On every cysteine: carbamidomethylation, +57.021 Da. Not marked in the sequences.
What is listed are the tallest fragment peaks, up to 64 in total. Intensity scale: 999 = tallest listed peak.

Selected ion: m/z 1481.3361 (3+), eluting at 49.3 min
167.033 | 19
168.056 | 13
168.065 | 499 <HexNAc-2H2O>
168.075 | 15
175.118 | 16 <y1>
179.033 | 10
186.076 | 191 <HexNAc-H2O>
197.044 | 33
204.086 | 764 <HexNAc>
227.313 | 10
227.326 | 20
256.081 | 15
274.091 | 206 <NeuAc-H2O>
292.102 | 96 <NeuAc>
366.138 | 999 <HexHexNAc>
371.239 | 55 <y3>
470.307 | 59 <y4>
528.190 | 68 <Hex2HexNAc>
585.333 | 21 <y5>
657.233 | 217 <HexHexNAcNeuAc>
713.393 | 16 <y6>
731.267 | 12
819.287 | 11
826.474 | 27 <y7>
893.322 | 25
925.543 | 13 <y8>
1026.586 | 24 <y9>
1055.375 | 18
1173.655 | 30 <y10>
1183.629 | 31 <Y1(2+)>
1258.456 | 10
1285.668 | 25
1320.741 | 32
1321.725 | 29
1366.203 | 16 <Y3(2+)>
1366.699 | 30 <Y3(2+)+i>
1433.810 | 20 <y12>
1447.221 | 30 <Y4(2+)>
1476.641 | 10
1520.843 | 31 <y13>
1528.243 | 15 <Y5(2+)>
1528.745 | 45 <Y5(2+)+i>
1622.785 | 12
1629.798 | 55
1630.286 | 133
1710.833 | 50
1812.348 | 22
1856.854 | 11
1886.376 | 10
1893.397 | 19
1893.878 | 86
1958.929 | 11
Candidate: VSN(HexNAc5Hex6NeuAc1)QTLSLFFTVLQDVPVR
P(correct): 0.90
Elemental formula: C186H301N31O92
Error: +0.8 ppm
Cleavages seen: 11 of 18
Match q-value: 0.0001
Measured neutral mass: 4440.986 Da
Order not fixed by the main ion series: V1-L6, L8-F9, P17-V18

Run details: Experimental condition: material: plasma. The protease used was trypsin. Precursors were fragmented using HCD.